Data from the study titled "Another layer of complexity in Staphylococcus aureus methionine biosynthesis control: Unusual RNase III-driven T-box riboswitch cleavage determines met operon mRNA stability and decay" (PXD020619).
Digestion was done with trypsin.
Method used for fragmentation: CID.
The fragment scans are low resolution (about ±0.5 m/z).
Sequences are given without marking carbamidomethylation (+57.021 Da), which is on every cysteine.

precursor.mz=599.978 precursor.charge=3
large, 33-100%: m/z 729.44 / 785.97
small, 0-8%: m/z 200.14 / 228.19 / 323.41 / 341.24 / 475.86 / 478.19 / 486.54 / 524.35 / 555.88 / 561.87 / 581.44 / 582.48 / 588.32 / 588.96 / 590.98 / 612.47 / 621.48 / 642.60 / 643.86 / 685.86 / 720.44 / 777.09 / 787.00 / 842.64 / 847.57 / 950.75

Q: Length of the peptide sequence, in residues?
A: Its length is 15 residues.

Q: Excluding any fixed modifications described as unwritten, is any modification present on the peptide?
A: Yes, this peptide has a heavy SILAC label on R15.

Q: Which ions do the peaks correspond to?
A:
561.87	y9^2
612.47	y10^2
685.86	y11^2
729.44	y12^2
785.97	y13^2
228.19	b2
341.24	b3
777.09	y13-18^2
200.14	a2

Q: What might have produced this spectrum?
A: NLISFTGDTLDHLWR(+10)
Confidence in the match: 0.99

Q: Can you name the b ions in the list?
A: b2 and b3.